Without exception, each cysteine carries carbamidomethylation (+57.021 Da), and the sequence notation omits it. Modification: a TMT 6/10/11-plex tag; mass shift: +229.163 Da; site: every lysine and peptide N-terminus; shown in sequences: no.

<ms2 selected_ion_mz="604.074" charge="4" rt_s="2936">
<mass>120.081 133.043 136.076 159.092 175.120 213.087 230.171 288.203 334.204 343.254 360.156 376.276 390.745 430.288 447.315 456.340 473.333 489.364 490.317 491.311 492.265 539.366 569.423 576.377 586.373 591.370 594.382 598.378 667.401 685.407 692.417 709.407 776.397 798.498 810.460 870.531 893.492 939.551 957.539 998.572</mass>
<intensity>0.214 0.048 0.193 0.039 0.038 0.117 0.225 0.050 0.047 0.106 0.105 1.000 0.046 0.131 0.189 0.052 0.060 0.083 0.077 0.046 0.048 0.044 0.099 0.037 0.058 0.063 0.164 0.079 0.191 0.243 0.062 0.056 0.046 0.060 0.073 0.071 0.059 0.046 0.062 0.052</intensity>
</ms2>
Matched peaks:
y1: 376.276
y2: 447.315
y3: 594.382
y4: 709.407
y5: 810.460
b2: 430.288
b4: 598.378
b5: 685.407
b6: 798.498
b8: 998.572
y6-CH4SO: 893.492
b5-H2O: 667.401
int. PD: 213.087
int. PDF: 360.156
immonium F: 120.081
whole tag: 230.171
Proposed peptide: SLPASLAEPDFVM[+15.9949]TDFAK
Reliability: high, 99%
Lower-ranked matches: n/a
Elemental formula: C104[13C]8H175N21[15N]2O33S
Cleavages seen: 10 of 17
From protein: Ubiquitin-like modifier-activating enzyme 1 (Uba1, Q5U300)
Protein positions: 305-322
Organism: Rattus norvegicus
Observed mass: 2412.267 Da
Further peaks fit a co-eluting peptide: LIIWDSYTTNK, 3+, precursor 604.68. Ions: b2 456.340, y2 490.317, b3 569.423, y3 591.370, y4 692.417, b5 870.531

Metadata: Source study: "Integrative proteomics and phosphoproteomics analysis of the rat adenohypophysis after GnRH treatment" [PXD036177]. Taxonomy: Rattus norvegicus. Experimental condition: material: adenohypophysis; multiplexed conditions: negative control and GnRH (gonadorelin) treated. For digestion, trypsin was used. Which instrument and fragmentation? Q Exactive HF and HCD.